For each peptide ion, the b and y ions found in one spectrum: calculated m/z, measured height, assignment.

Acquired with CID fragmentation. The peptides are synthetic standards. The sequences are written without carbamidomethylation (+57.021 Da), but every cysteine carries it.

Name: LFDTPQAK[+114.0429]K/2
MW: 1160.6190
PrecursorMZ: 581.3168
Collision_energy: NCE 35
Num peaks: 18
261.160 24 b2
343.203 14 y5^2
376.187 25 b3
389.251 7 y2
393.727 7 y6^2
451.241 16 y7^2
460.288 13 y3
477.234 36 b4
524.775 42 y8^2
574.287 1 b5
588.346 2 y4
685.399 100 y5
702.346 3 b6
773.383 2 b7
786.447 33 y6
901.474 72 y7
1015.521 13 b8
1048.542 2 y8

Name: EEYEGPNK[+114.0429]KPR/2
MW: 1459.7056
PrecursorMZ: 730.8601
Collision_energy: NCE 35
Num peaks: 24
259.092 6 b2
272.172 26 y2
378.727 3 y5^2
400.267 15 y3
422.156 3 b3
427.254 4 y6^2
455.764 41 y7^2
520.286 26 y8^2
551.198 4 b4
601.817 94 y9^2
608.220 6 b5
642.405 8 y4
643.804 4 b10^2
666.339 31 y10^2
705.273 2 b6
756.448 12 y5
853.500 52 y6
910.522 100 y7
1039.564 17 y8
1061.453 7 b8
1189.548 5 b9
1202.628 4 y9
1286.601 3 b10
1331.670 2 y10

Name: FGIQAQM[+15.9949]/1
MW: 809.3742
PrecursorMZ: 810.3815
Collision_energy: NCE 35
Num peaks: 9
294.112 17 y2
318.181 6 b3
365.149 25 y3
446.240 21 b4
493.208 22 y4
517.277 40 b5
606.292 12 y5
645.336 100 b6
663.313 5 y6

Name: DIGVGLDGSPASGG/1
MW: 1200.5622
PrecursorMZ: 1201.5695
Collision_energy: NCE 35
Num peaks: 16
442.230 2 b5
475.215 14 y6
532.236 42 y7
555.314 6 b6
647.263 23 y8
670.341 4 b7
727.362 6 b8
760.347 12 y9
814.394 5 b9
817.369 74 y10
916.437 18 y11
973.458 100 y12
982.484 61 b11
1069.516 2 b12
1086.543 4 y13
1126.537 2 b13

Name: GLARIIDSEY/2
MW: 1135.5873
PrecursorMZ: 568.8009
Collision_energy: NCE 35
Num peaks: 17
171.113 1 b2
182.081 27 y1
311.124 7 y2
398.156 22 y3
413.743 2 b8^2
478.264 46 b9^2
483.748 1 y8^2
511.335 11 b5
513.183 40 y4
540.290 3 y9^2
624.419 78 b6
626.267 7 y5
739.351 43 y6
826.478 19 b8
895.452 2 y7
955.521 100 b9
966.489 4 y8

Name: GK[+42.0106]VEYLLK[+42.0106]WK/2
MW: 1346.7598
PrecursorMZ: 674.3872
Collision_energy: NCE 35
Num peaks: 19
228.134 7 b2
310.158 2 b5^2
327.203 19 b3
333.192 16 y2
456.245 13 b4
503.298 43 y3
560.824 7 y8^2
601.334 2 b9^2
616.382 40 y4
619.309 10 b5
645.876 4 y9^2
729.466 30 y5
732.393 15 b6
845.477 20 b7
892.529 63 y6
1015.582 24 b8
1021.572 100 y7
1120.640 49 y8
1201.662 15 b9

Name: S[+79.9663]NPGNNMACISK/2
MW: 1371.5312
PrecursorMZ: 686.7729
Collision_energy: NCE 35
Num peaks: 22
234.145 5 y2
282.049 4 b2
347.229 4 y3
412.194 2 y7^2
436.123 2 b4
469.215 2 y8^2
497.726 3 y9^2
507.260 9 y4
546.252 100 y10^2
550.166 2 b5
578.297 8 y5
603.274 2 y11^2
664.209 13 b6
709.337 5 y6
795.249 2 b7
823.380 5 y7
866.286 2 b8
937.423 4 y8
994.444 10 y9
1091.497 6 y10
1139.401 4 b10
1226.433 1 b11

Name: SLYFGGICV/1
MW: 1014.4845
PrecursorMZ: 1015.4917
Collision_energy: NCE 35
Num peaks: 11
364.187 2 b3
391.201 4 y3
448.222 4 y4
505.244 19 y5
511.255 2 b4
568.277 3 b5
625.298 22 b6
652.312 50 y6
738.382 100 b7
815.376 41 y7
898.413 47 b8

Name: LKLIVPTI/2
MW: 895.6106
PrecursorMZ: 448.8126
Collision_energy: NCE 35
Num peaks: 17
132.102 4 y1
233.150 7 y2
242.186 8 b2
284.215 1 b5^2
330.202 100 y3
332.741 1 b6^2
355.270 4 b3
383.265 45 b7^2
392.271 17 y7^2
429.271 65 y4
468.354 58 b4
542.355 1 y5
567.423 99 b5
655.439 11 y6
664.476 2 b6
765.523 18 b7
783.534 5 y7

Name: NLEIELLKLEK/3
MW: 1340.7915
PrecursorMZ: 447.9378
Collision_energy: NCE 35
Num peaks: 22
147.113 18 y1
228.134 2 b2
259.171 5 y4^2
276.155 40 y2
357.177 10 b3
389.239 92 y3
436.776 5 y7^2
470.261 5 b4
477.287 10 b8^2
493.318 9 y8^2
517.334 3 y4
533.829 22 b9^2
557.840 6 y9^2
598.350 100 b10^2
599.304 32 b5
614.382 49 y10^2
630.419 1 y5
712.388 21 b6
743.503 1 y6
825.472 3 b7
953.567 15 b8
1066.651 1 b9

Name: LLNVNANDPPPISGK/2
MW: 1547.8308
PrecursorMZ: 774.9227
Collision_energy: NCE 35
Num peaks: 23
291.166 12 y3
341.218 6 b3
405.721 1 y8^2
440.287 5 b4
501.303 5 y5
554.330 4 b5
555.283 2 y11^2
598.356 7 y6
625.367 6 b6
661.839 8 y13^2
695.409 100 y7
718.381 1 y14^2
739.410 4 b7
810.436 8 y8
854.437 49 b8
924.479 14 y9
995.516 11 y10
1048.542 2 b10
1109.559 23 y11
1208.627 4 y12
1258.679 12 b12
1322.670 2 y13
1345.711 4 b13